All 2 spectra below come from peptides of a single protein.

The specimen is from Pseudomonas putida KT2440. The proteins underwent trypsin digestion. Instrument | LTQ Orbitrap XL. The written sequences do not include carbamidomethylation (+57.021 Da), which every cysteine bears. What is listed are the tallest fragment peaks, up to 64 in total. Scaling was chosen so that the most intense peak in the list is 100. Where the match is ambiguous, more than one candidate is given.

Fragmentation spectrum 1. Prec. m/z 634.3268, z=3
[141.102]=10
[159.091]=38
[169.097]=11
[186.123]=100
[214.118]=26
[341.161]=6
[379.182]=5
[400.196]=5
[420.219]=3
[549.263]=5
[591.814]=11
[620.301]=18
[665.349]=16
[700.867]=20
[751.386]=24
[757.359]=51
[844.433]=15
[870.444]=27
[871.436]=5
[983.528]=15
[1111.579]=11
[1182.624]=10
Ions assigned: imm. W = 159.09 | a2 = 186.12 | b2 = 214.12 | y7^2+ = 379.18 | b3 = 400.20 | y4 = 420.22 | y5 = 549.26 | y11^2+ = 591.81 | y6 = 620.30 | y12^2+ = 665.35 | y13^2+ = 700.87 | y14^2+ = 751.39 | y7 = 757.36 | y15^2+ = 844.43 | y8 = 870.44 | y9 = 983.53 | y10 = 1111.58 | y11 = 1182.62
Top hit: NVWTAFAQLIHAESASR
Chance of being right: 0.99

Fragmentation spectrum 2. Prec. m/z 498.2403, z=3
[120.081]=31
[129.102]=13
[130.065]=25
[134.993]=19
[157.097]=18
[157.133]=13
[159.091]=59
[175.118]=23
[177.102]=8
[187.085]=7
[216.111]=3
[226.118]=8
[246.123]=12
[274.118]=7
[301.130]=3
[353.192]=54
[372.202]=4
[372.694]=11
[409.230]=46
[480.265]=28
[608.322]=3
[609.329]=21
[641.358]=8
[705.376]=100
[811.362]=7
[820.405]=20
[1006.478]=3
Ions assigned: a2 = 129.10 | b2 = 157.10 | imm. W = 159.09 | y1 = 175.12 | internal-PQ = 226.12 | internal-WS-CO = 246.12 | internal-WS = 274.12 | internal-GGW = 301.13 | y6^2+ = 353.19 | y3 = 409.23 | y4 = 480.27 | y5 = 608.32 | y6 = 705.38 | y7 = 820.41 | y8 = 1006.48
Top hit: VGGWSWDPQAPHR
Chance of being right: 0.99

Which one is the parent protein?
Glycosyl transferase, group 2 family protein (PP_1792, Q88LY4).

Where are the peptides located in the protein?
VGGWSWDPQAPHR (134-146), NVWTAFAQLIHAESASR (716-732).

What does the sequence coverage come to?
The coverage comes to 30 of 809 residues, or 4%.